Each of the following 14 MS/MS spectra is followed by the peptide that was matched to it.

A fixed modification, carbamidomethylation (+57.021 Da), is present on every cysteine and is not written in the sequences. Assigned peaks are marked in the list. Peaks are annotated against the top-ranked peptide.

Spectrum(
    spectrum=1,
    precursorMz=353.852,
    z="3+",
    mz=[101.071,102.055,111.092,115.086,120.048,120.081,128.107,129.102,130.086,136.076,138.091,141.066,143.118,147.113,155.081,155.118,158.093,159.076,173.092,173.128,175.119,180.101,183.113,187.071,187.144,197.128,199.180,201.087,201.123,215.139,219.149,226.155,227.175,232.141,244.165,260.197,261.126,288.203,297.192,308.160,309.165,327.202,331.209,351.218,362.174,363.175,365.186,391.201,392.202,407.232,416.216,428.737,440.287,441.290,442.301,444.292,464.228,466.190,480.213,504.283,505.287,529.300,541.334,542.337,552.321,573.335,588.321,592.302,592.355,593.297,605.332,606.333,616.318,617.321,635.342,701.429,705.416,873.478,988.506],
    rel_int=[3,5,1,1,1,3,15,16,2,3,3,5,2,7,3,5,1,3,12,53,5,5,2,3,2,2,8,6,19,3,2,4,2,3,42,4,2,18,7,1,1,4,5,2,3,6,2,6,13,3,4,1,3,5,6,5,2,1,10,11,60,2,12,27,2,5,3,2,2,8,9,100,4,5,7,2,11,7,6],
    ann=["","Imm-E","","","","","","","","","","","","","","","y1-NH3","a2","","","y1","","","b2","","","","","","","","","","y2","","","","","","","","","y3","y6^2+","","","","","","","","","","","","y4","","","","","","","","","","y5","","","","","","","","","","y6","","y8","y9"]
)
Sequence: ADGDKELVGR - 0.90
PTMs: none
Share of listed intensity explained: 8%
Bonds covered: 8 of 9
Precursor neutral mass: 1058.534 Da

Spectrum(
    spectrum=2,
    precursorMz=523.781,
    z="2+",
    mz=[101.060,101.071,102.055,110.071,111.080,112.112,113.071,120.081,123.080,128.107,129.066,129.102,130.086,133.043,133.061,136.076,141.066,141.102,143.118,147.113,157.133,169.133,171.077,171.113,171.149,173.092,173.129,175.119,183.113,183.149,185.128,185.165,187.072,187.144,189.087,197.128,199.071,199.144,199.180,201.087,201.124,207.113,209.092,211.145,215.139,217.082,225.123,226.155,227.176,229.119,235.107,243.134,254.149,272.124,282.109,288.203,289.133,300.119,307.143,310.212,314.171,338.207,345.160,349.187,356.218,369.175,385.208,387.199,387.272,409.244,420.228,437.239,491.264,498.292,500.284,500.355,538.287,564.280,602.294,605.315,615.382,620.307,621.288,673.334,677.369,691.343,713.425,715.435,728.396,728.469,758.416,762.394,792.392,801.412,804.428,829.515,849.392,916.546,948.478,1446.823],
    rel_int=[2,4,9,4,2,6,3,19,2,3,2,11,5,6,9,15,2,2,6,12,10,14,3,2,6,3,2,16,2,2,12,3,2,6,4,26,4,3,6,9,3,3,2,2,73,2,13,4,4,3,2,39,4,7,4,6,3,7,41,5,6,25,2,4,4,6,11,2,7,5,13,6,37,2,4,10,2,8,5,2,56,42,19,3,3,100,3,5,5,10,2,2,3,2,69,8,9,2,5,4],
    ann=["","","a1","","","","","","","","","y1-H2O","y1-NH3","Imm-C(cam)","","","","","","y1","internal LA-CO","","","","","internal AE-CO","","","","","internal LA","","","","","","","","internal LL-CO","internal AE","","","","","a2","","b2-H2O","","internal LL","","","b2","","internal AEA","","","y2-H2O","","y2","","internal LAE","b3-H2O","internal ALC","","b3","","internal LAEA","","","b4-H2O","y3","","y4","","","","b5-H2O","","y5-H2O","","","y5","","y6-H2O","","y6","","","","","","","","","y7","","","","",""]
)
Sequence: ELLAEALCK - 0.99
PTMs: only the fixed ones
Share of listed intensity explained: 59%
Bonds covered: 7 of 8
Precursor neutral mass: 1045.547 Da

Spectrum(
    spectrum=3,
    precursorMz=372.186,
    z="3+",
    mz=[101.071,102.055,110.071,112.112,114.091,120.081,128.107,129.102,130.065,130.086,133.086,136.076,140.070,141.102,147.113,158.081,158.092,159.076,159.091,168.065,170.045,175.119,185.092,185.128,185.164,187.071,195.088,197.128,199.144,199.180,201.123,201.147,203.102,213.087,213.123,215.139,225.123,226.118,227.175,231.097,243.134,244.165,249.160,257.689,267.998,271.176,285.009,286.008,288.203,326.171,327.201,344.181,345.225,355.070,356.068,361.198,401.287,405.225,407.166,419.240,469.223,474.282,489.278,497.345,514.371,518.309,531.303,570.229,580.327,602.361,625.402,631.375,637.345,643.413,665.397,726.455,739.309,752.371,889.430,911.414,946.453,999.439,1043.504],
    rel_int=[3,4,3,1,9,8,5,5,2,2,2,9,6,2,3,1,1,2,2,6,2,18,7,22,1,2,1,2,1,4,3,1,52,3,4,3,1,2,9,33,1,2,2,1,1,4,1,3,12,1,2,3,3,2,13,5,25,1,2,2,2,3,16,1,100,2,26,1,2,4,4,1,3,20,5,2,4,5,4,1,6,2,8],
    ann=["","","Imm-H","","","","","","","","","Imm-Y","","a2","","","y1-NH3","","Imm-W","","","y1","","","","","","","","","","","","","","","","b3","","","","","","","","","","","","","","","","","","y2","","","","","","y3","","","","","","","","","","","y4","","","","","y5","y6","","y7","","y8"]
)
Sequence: APGHDYIWR - 0.90
PTMs: none
Share of listed intensity explained: 13%
Bonds covered: 8 of 8
Precursor neutral mass: 1113.536 Da

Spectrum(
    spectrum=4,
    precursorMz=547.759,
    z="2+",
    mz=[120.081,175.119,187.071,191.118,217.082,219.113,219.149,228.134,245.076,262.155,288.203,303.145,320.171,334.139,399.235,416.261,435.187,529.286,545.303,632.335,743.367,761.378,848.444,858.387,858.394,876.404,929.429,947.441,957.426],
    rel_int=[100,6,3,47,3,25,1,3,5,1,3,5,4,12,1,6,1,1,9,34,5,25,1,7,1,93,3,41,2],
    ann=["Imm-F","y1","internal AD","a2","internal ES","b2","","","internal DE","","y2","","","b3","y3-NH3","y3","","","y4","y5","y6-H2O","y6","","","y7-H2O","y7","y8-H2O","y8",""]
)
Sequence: FADESEQLR - 0.99
PTMs: none
Share of listed intensity explained: 94%
Bonds covered: 8 of 8
Precursor neutral mass: 1093.503 Da

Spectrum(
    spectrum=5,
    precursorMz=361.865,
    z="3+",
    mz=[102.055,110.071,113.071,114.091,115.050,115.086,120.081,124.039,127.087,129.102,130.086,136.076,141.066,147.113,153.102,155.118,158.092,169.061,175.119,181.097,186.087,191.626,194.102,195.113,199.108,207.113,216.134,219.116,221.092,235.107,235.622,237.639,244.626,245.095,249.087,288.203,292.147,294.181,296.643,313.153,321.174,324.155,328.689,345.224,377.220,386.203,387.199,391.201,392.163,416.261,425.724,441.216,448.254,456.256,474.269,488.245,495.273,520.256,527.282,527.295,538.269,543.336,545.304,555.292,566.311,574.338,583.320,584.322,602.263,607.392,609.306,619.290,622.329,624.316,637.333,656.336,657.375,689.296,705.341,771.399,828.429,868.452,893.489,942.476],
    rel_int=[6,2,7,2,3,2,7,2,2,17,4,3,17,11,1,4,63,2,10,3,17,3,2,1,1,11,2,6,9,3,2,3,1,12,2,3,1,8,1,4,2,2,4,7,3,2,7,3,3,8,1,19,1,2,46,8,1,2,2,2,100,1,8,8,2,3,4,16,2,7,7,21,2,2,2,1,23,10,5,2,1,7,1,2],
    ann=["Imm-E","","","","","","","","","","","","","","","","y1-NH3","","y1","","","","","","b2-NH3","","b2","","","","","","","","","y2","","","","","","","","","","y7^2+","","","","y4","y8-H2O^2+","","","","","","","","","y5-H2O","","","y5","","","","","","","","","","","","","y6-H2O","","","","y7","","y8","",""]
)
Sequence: SKPPEEGALR - 0.98
PTMs: none
Share of listed intensity explained: 19%
Bonds covered: 6 of 9
Precursor neutral mass: 1082.573 Da

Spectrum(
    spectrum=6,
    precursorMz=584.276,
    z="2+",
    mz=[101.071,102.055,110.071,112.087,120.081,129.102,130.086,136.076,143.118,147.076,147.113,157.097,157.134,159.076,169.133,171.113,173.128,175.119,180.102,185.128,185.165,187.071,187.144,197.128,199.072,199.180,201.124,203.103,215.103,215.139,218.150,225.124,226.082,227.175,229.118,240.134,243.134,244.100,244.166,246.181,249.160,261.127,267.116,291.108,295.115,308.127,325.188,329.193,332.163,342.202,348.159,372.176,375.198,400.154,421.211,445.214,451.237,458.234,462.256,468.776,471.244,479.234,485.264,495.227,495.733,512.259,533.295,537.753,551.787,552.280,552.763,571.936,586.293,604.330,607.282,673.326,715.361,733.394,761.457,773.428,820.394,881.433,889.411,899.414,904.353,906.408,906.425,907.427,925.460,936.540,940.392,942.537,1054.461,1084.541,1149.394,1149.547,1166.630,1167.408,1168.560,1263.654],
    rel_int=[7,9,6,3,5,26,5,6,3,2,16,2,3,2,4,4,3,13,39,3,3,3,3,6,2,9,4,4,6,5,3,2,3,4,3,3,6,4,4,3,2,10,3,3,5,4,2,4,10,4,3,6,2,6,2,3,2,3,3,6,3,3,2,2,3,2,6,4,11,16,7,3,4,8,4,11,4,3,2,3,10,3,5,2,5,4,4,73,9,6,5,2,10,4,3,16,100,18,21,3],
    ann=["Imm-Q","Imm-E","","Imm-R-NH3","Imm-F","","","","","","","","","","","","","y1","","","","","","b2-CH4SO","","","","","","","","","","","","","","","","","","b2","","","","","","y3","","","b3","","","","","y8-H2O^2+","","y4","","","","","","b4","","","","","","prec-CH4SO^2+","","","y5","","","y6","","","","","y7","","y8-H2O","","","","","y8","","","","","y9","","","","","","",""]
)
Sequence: IM(ox)SFSQEGPR - 0.99
PTMs: oxidation on M2
Share of listed intensity explained: 27%
Bonds covered: 8 of 9
Precursor neutral mass: 1166.537 Da

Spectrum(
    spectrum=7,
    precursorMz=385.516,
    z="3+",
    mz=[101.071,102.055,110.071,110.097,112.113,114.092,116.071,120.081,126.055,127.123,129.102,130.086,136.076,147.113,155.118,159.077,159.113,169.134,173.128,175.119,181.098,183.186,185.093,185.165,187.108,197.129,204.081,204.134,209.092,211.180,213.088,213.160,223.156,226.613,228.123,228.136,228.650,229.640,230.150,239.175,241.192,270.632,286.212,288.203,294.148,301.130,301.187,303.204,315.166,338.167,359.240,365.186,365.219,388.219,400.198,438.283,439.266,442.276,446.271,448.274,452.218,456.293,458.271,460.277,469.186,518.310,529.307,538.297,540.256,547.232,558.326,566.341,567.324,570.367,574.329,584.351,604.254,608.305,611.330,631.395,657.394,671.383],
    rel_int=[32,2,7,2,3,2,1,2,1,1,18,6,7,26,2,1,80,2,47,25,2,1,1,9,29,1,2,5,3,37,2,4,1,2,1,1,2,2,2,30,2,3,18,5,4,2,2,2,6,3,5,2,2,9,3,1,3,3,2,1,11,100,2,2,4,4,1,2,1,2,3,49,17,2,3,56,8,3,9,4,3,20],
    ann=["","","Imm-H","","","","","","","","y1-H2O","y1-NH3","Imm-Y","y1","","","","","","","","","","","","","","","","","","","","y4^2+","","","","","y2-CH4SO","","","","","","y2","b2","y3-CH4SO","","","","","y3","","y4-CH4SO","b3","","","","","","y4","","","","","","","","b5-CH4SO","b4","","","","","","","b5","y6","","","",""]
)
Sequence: YHVM(ox)GVSAM(ox)K - 0.90
PTMs: oxidation on M4 and oxidation on M9
Share of listed intensity explained: 15%
Bonds covered: 8 of 9
Precursor neutral mass: 1153.526 Da

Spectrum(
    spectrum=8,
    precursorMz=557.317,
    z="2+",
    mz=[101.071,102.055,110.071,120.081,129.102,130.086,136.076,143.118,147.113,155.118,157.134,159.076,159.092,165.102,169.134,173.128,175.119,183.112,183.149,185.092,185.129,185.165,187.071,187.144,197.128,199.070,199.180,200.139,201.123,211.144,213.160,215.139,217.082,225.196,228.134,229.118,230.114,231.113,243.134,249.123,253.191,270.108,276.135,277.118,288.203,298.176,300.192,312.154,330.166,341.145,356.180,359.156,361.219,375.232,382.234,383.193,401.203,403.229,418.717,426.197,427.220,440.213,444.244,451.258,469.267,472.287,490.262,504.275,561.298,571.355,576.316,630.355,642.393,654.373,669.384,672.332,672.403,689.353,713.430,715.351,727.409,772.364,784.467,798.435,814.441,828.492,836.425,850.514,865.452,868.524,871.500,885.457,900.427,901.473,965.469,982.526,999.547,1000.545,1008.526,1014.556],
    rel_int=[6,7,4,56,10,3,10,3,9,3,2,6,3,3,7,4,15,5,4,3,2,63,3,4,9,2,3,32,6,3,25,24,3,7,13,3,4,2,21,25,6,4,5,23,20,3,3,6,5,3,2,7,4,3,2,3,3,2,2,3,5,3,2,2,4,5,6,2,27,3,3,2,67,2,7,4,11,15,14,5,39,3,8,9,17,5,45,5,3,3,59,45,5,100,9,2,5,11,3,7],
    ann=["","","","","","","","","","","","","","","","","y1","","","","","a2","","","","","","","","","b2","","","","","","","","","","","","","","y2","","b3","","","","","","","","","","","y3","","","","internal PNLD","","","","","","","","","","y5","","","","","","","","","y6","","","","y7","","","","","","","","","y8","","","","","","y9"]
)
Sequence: VLSSPNLDIR - 0.99
PTMs: none
Share of listed intensity explained: 27%
Bonds covered: 8 of 9
Precursor neutral mass: 1112.619 Da

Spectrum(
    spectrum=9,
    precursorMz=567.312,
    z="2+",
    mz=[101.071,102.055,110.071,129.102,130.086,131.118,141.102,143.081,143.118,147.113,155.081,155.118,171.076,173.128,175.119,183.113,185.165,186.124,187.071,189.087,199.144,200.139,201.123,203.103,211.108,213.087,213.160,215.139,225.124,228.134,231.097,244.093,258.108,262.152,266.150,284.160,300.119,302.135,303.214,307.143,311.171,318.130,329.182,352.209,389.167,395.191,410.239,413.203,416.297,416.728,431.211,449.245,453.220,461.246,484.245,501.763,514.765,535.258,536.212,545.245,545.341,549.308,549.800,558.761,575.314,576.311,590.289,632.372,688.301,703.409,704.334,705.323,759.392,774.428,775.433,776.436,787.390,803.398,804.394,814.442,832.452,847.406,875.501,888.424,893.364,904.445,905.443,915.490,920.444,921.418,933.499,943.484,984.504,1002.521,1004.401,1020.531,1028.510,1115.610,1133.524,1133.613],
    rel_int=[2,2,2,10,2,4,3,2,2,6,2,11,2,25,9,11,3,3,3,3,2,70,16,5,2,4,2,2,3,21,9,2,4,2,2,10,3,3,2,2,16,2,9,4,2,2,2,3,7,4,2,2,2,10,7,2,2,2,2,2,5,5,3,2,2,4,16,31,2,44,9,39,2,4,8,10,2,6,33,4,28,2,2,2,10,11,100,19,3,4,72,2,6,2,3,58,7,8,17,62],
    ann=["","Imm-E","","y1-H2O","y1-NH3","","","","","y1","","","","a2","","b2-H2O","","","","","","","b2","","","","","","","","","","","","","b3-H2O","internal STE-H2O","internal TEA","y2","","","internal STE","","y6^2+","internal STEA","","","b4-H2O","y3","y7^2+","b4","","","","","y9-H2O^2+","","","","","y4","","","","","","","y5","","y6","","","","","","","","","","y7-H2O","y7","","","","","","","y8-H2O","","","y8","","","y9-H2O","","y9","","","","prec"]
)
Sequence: LSTEASELRK - 0.99
PTMs: none
Share of listed intensity explained: 44%
Bonds covered: 9 of 9
Precursor neutral mass: 1132.609 Da

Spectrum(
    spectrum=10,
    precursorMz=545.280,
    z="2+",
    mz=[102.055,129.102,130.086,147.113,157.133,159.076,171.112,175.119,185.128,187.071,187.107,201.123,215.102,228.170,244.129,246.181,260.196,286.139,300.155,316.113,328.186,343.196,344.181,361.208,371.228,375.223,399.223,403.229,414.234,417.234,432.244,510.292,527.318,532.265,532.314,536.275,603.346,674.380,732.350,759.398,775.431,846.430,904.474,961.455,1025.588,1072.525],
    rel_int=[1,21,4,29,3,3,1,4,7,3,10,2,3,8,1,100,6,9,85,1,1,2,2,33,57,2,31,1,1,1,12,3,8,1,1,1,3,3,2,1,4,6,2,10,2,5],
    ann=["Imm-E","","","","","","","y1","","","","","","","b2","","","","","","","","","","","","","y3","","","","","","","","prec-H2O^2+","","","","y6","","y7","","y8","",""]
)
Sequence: KDSNLELDR - 0.90
PTMs: none
Share of listed intensity explained: 5%
Bonds covered: 5 of 8
Precursor neutral mass: 1088.545 Da

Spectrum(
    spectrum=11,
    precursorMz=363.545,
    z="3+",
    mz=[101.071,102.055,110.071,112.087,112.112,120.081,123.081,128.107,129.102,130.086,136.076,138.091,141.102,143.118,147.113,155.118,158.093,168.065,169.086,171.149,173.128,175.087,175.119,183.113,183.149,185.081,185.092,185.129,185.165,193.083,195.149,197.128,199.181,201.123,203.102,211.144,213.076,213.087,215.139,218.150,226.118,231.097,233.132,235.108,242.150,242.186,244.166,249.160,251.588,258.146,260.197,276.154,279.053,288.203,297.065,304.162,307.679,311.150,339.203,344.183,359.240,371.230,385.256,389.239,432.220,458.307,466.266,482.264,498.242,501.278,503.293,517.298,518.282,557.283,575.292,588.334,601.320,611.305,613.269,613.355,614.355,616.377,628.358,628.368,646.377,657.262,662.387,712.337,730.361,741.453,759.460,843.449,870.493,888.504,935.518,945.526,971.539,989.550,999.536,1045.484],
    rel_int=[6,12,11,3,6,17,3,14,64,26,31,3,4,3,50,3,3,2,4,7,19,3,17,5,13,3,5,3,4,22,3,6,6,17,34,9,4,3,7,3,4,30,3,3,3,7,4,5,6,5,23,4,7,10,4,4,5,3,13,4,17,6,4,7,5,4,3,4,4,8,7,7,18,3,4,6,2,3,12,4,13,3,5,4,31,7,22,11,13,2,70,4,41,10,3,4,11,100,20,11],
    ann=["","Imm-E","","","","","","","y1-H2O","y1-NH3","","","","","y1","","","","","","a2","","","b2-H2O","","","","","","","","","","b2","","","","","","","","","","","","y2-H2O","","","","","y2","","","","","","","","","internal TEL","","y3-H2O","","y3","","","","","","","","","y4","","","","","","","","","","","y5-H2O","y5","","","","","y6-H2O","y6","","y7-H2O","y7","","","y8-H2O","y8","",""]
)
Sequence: VTELKEELK - 0.99
PTMs: none
Share of listed intensity explained: 47%
Bonds covered: 8 of 8
Precursor neutral mass: 1087.613 Da

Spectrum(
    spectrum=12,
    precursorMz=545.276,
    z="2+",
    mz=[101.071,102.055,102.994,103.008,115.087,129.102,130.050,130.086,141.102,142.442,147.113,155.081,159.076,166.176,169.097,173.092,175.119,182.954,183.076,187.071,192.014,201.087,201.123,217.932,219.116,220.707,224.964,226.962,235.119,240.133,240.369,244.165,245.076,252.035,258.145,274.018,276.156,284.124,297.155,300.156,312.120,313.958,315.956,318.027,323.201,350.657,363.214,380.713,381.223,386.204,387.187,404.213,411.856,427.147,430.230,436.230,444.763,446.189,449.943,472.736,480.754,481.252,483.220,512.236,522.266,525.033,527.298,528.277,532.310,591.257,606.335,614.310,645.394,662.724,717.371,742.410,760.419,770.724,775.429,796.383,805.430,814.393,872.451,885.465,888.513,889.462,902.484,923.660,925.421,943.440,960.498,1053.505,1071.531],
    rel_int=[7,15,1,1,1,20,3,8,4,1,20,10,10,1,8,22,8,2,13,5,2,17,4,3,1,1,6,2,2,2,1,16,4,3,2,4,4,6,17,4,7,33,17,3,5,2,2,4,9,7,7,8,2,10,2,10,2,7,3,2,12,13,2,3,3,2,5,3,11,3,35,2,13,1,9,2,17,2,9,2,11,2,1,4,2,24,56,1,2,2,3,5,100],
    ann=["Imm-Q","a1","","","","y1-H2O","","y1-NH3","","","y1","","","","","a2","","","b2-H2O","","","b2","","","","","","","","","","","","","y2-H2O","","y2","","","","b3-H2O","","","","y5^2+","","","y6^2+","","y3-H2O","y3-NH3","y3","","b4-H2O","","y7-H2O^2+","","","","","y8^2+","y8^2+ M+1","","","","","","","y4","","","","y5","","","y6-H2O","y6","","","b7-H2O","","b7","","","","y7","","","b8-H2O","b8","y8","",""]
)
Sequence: EAEDLKQEK - 0.99
PTMs: none
Share of listed intensity explained: 38%
Bonds covered: 8 of 8
Precursor neutral mass: 1088.537 Da

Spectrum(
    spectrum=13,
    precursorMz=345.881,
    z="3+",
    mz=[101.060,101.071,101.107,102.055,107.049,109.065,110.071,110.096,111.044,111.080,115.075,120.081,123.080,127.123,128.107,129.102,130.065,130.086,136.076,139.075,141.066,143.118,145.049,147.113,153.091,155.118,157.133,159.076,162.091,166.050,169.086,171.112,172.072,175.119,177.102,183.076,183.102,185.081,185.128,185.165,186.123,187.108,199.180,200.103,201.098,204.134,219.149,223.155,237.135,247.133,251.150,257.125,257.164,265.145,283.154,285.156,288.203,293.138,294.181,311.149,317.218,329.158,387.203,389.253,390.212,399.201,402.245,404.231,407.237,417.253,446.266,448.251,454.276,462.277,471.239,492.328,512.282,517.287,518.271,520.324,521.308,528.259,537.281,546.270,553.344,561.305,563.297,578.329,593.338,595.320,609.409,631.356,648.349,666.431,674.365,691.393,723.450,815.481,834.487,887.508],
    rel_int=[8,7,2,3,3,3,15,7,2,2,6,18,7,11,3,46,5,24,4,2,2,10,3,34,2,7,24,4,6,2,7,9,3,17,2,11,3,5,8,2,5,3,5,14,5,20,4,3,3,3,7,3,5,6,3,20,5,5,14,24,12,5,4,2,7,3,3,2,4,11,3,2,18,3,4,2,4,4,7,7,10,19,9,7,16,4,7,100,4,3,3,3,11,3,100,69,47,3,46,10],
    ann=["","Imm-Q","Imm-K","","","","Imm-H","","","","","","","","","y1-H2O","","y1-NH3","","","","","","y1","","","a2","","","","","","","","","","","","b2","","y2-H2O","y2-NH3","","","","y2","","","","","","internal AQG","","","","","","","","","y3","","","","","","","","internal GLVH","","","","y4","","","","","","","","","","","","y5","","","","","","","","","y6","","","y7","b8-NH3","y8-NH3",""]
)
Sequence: IAQGLVHLGK - 0.99
PTMs: none
Share of listed intensity explained: 32%
Bonds covered: 8 of 9
Precursor neutral mass: 1034.621 Da

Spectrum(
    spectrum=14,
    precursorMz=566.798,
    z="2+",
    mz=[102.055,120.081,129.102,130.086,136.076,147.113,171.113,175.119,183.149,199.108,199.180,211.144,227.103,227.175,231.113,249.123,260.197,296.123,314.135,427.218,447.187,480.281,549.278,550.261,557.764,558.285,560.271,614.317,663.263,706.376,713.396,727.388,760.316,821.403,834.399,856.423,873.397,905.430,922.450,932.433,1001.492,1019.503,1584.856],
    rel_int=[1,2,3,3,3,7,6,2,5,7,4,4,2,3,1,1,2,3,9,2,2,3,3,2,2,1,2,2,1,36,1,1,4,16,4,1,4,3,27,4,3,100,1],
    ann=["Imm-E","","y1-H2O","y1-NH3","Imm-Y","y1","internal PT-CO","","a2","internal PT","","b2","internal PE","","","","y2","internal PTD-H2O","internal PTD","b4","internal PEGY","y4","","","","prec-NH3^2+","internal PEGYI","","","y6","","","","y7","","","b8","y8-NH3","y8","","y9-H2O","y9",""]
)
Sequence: IPTDPEGYIK - 0.99
PTMs: none
Share of listed intensity explained: 86%
Bonds covered: 7 of 9
Precursor neutral mass: 1131.581 Da

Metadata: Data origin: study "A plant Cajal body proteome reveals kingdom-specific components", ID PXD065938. Sample species: Nicotiana benthamiana. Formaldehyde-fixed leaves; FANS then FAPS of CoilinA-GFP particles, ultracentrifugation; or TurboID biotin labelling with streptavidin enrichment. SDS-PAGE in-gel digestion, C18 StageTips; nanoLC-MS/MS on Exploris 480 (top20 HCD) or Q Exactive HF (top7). The protease used was trypsin. Peaks come from MaxQuant's processed lists, in which most multiply charged fragments are given as 1+.